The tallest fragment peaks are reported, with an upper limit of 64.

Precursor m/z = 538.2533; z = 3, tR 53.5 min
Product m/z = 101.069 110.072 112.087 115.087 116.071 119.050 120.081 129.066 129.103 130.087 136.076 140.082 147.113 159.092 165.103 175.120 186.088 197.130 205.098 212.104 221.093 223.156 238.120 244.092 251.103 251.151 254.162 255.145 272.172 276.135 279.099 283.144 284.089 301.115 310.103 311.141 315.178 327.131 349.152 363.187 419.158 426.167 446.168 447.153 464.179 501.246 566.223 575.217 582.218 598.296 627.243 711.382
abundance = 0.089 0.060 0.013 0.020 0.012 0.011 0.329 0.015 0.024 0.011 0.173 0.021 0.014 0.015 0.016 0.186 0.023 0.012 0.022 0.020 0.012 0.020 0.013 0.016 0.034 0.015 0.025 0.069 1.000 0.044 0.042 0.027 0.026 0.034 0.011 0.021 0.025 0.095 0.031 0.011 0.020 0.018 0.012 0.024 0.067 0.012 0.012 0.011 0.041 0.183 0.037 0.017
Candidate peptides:
1. YGQDYFQIPNDPR	99%
Elemental formula: C73H101N19O23; Theoretical neutral mass: 1611.7318 Da; Precursor mass error: +3.9 ppm; Intensity explained: 82%; Bond coverage: 9 of 12; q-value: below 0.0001; Protein match: Class B acid phosphatase (aphA, A0A0B7GUH3); Order not shown by the fragments: Y1-G2, F6-Q7, N10-D11
Annotated peaks: 112.087 [imm R-NH3] | 120.081 [imm F] | 136.076 [imm Y] | 175.120 [y1] | 186.088 [int GQ] | 212.104 [int PN] | 221.093 [b2] | 244.092 [int QD] | 251.103 [int DY-CO] | 254.162 [y2-H2O] | 255.145 [y2-NH3] | 272.172 [y2] | 276.135 [int FQ] | 279.099 [int DY] | 283.144 [int YF-CO] | 301.115 [int GQD] | 311.141 [int YF] | 327.131 [int PND] | 349.152 [b3] | 426.167 [int DYF] | 446.168 [b4-H2O] | 447.153 [b4-NH3] | 464.179 [b4] | 501.246 [y4] | 598.296 [y5] | 627.243 [b5] | 711.382 [y6]

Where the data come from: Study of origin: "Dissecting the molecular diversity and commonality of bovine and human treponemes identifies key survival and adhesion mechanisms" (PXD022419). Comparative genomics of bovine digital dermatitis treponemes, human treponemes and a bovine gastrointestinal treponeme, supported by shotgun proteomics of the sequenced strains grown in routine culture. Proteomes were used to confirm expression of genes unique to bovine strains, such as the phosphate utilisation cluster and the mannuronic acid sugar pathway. Sample conditions: material: cell pellet. The protease used was trypsin. Which instrument? Q Exactive.